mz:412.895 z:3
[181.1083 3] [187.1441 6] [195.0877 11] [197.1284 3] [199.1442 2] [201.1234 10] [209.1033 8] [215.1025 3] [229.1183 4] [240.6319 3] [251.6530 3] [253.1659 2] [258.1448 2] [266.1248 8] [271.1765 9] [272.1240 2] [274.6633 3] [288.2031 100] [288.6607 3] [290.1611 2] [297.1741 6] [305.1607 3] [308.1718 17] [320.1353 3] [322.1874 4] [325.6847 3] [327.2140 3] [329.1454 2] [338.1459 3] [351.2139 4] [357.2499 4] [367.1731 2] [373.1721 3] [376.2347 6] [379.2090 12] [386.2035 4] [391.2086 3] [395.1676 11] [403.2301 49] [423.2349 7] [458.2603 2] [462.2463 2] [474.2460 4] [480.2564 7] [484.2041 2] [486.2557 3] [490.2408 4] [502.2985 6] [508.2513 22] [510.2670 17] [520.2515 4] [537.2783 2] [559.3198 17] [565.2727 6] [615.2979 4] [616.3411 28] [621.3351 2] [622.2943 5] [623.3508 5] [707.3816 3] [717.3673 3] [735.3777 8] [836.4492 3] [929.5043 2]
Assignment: LGHAELGGVDLR - almost certain
Calculated mass: 1235.6622 Da
Explained intensity: 74%
Bond coverage: 8 of 11
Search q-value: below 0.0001
Species: Chlorobaculum tepidum
Observed mass: 1235.663 Da
Order not fixed by the main ion series: L1-H3, L11-R12
Identified fragments:
181.11 → int HA-CO
195.09 → int GH
201.12 → int DL-CO
209.10 → int HA
215.10 → int VD
229.12 → int DL
251.65 → y4^2+
266.12 → int GHA
271.18 → y2-NH3
272.12 → int GVD
288.20 → y2
290.16 → b3-H2O
308.17 → b3
320.14 → int HAE-H2O
329.15 → int GGVD
338.15 → int HAE
351.21 → a4
379.21 → b4
386.20 → y3-NH3
395.17 → int GHAE
403.23 → y3
480.26 → a5
490.24 → b5-H2O
502.30 → y4
508.25 → b5
559.32 → y5
616.34 → y6
621.34 → b6
707.38 → a8
717.37 → b8-H2O
735.38 → b8
929.50 → y9

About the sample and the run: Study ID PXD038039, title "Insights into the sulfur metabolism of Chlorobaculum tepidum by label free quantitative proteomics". The sample was obtained from Chlorobaculum tepidum TLS. Conditions of this sample: material: whole cell lysate; time: 40 hours post incubation. Digested with trypsin. Fragmentation = HCD.